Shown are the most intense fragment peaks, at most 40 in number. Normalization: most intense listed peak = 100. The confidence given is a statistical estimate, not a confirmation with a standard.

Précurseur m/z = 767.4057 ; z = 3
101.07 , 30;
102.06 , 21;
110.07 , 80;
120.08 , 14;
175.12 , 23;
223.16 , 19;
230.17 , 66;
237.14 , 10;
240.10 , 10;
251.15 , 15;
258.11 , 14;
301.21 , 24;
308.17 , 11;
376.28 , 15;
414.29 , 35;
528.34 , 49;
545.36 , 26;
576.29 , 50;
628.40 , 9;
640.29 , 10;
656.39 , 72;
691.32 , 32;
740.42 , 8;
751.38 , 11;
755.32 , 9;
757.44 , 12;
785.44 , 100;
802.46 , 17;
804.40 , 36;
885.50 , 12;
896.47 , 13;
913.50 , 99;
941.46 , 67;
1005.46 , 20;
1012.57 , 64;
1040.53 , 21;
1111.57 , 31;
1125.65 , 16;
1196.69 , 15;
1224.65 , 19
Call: (tmt)-ALNQEQVIAVHIDNGFM(ox)R
Chance of being right: 0.99
Alternative assignments: none
PTMs: a TMT 6/10/11-plex tag on the N-terminus and oxidation on M17
Formula: C97[13C]4H163N28[15N]O30S
Monoisotopic mass: 2299.1946 Da
Intensity explained: 94%
Cleavages seen: 13 of 17
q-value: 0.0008
Protein: GMP synthase [glutamine-hydrolyzing] (GMPS, P49915)
Protein positions: 259-276
Protein's organism: Homo sapiens
Peak assignments:
- 101.07: immonium Q
- 102.06: immonium E
- 110.07: immonium H
- 120.08: immonium F
- 175.12: y1
- 223.16: int(HI-CO)
- 230.17: whole tag
- 237.14: int(VH)
- 240.10: int(QE-H2O)
- 251.15: int(HI)
- 258.11: int(QE)
- 301.21: b1
- 308.17: int(AVH)
- 414.29: b2
- 528.34: b3
- 576.29: y5-CH4SO
- 628.40: a4
- 640.29: y5
- 656.39: b4
- 691.32: y6-CH4SO
- 755.32: y6
- 757.44: a5
- 785.44: b5
- 804.40: y7-CH4SO
- 885.50: a6
- 896.47: b6-NH3
- 913.50: b6
- 941.46: y8-CH4SO
- 1005.46: y8
- 1012.57: b7
- 1040.53: y9-CH4SO
- 1111.57: y10-CH4SO
- 1125.65: b8
- 1196.69: b9
- 1224.65: y11-CH4SO

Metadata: Derived from Homo sapiens. Recorded for this sample: strain: iPSC line with NKX2-1 GFP and SFTPC tdTomato reporters; material: iPSC-derived alveolar epithelial type 2 cells; genotype: doxycycline-inducible KRAS G12D in AAVS1; extract: whole proteome; tmt mix: doxycycline vs vehicle. Enzymatic digestion was performed using trypsin. MS/MS acquired on Q Exactive HF-X. Note that fragments of known charge are reported as if singly charged.